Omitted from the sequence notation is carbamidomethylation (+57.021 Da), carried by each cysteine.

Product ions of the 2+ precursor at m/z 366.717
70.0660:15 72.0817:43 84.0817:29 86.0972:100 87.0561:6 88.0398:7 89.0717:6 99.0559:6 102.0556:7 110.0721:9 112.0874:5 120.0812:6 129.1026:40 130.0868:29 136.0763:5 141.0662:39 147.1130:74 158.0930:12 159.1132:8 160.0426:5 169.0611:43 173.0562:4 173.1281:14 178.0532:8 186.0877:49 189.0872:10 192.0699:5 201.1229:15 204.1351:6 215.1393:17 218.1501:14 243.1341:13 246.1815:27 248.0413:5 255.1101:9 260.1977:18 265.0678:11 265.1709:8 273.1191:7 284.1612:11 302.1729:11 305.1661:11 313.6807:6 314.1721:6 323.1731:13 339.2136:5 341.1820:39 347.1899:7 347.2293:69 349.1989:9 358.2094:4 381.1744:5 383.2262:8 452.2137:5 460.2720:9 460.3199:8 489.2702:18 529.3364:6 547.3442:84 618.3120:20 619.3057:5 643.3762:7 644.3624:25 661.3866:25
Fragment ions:
- 147.1130: y1
- 246.1815: y2
- 347.2293: y3
- 547.3442: y5
- 661.3866: y6
- 186.0877: b2
- 273.1191: b3
- 129.1026: y1-H2O
- 130.0868: y1-NH3
- 529.3364: y5-H2O
- 265.1709: y5-H2O^2
- 643.3762: y6-H2O
- 644.3624: y6-NH3
- 169.0611: b2-NH3
- 255.1101: b3-H2O
- 158.0930: a2
- 173.1281: SI-CO internal
- 201.1229: SI internal
- 215.1393: IT internal
- 284.1612: SIT-H2O internal
- 302.1729: SIT internal
- 72.0817: imm. V
- 84.0817: imm. K-NH3
- 86.0972: imm. L/I
- 87.0561: imm. N
Proposed peptides:
* ANSITVK 0.99
Mods: none
Calculated monoisotopic mass: 731.4178 Da
Organism: Saccharomyces cerevisiae

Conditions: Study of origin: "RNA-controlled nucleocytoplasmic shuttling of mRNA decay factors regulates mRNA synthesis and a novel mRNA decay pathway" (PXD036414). The sample material stems from Saccharomyces cerevisiae. Experimental condition: treatment: anti-FLAG pull-down (bait Xrn1-FLAG); extract: SDS-PAGE in-gel tryptic digest. Digestion: trypsin. The fragmentation method was HCD, and the measurements were made on Q Exactive.